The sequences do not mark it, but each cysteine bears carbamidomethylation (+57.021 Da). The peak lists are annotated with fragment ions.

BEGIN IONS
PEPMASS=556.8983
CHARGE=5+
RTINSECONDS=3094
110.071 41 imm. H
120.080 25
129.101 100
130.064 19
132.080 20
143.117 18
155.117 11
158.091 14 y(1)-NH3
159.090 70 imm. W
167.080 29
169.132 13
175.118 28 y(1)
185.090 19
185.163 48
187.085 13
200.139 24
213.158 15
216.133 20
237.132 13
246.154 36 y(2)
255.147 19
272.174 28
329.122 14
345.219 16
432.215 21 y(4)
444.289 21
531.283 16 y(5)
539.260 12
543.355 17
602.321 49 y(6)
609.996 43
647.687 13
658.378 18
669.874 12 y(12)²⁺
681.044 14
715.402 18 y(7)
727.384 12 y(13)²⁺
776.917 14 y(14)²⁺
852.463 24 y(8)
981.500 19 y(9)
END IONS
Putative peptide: EMSKVPSAVWIVDTKKEHIAVGEAR
How sure: 90%
Modifications: none
Bonds covered: 11 of 24
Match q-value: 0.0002
Source protein: Small ribosomal subunit protein uS2 (rpsB, O31212)
Organism: Streptomyces coelicolor

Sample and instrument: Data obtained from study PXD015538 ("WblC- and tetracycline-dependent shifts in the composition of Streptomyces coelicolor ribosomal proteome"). The sample is from Streptomyces coelicolor A3(2). The sample: strain: A3(2); material: 70S ribosome fraction; genotype: wild type; treatment: untreated. Proteolysis: trypsin. Instrument and fragmentation method: Q Exactive, HCD.